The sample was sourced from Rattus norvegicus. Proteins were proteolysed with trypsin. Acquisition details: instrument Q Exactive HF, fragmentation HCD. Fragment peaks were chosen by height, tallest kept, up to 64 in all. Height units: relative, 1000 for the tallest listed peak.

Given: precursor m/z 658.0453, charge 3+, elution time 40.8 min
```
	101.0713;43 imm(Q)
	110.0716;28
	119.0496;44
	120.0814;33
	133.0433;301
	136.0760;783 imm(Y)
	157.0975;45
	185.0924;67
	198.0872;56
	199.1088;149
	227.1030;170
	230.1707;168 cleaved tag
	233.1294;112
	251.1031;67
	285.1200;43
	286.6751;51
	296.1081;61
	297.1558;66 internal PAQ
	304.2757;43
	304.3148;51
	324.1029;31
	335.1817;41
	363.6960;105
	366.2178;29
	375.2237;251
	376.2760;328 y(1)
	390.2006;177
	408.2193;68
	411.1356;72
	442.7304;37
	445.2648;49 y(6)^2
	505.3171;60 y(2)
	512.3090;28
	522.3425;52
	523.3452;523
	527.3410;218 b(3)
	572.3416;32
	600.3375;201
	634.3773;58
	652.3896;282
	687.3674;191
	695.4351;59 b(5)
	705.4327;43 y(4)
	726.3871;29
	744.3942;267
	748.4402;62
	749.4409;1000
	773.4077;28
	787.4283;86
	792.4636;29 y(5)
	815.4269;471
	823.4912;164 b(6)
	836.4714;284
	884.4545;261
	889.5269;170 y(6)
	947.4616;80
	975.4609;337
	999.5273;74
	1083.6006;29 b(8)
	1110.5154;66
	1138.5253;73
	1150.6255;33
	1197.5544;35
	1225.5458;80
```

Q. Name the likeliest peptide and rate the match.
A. (tmt)-SPIPAQPYPSSLEK(tmt) (confidence 0.99)
Likely co-fragmented peptide: (tmt)-C(cam)PLSGAC(cam)YSPEFK(tmt), 3+, precursor 658.67. Ions: y(2) 523.3452, b(3) 600.3375, y(3) 652.3896, b(4) 687.3674, b(5) 744.3942, y(4) 749.4409, b(6) 815.4269, y(5) 836.4714, b(7) 975.4609, b(8) 1138.5253